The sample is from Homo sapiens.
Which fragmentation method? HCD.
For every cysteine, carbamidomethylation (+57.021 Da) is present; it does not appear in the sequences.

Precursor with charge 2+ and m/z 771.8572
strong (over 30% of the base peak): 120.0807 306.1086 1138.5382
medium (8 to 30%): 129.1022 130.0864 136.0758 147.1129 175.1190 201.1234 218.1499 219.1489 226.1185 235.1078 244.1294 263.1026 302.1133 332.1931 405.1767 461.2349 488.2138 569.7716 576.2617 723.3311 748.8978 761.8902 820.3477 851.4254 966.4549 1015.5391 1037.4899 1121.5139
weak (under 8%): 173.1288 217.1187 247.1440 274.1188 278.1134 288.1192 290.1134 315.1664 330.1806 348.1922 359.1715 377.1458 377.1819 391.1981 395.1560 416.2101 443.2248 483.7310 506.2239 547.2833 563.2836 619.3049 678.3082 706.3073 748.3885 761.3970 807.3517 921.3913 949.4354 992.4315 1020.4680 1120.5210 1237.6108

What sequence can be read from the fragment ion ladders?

The precursor, m/z 771.8572 with charge state 2+, has neutral mass 1541.700 Da.

y series from the C-terminal end, starting value H2O + H+ (19.018):
y1 147.1129: +128.0951 = K
y2 218.1499: +71.0370 = A
y3 332.1931: +114.0432 = N
y4 461.2349: +129.0418 = E
y5 576.2617: +115.0268 = D
y6 723.3311: +147.0694 = F
y7 851.4254: +128.0943 = K
y8 966.4549: +115.0295 = D
y9 1037.4899: +71.0350 = A
y10 1138.5382: +101.0483 = T
y11 1237.6108: +99.0726 = V
Step from the final y ion to the whole peptide (MH+): 305.10 = unidentified residues

b fragments, read from the N-terminus, starting with one proton (1.007):
b ion 306.1086: +305.1013 = unidentified residues
b ion 405.1767: +99.0681 = V
b ion 506.2239: +101.0472 = T

Result: {305.1013}VTADKFDENAK, incomplete where a mass is shown.

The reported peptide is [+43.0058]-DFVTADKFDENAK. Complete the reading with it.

[+43.0058]-DF weighs 305.101, for the gap of 305.1013.
Total: 1541.700 Da calculated, 1541.700 Da from the precursor.

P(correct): 99%
Labelled peaks:
306.11,b(2)
120.08,imm. F
1138.54,y(10)
966.45,y(8)
129.10,y(1)-H2O
723.33,y(6)
851.43,y(7)
1037.49,y(9)
405.18,b(3)
461.23,y(4)
147.11,y(1)
263.10,int. FD
235.11,int. FD-CO
488.21,b(4)-H2O
218.15,y(2)
576.26,y(5)
201.12,y(2)-NH3
569.77,y(10)++
219.15,int. FV-CO
332.19,y(3)
130.09,y(1)-NH3
244.13,int. DK
1121.51,y(10)-NH3
315.17,y(3)-NH3
506.22,b(4)
278.11,a(2)
706.31,y(6)-NH3
377.18,a(3)
1237.61,y(11)
330.18,int. FVT-H2O
443.22,y(4)-H2O
247.14,int. FV
348.19,int. FVT
288.12,int. TAD
949.44,b(8)-H2O
619.30,y(11)++
483.73,y(8)++
391.20,int. DKF
1120.52,y(10)-H2O
1020.47,y(9)-NH3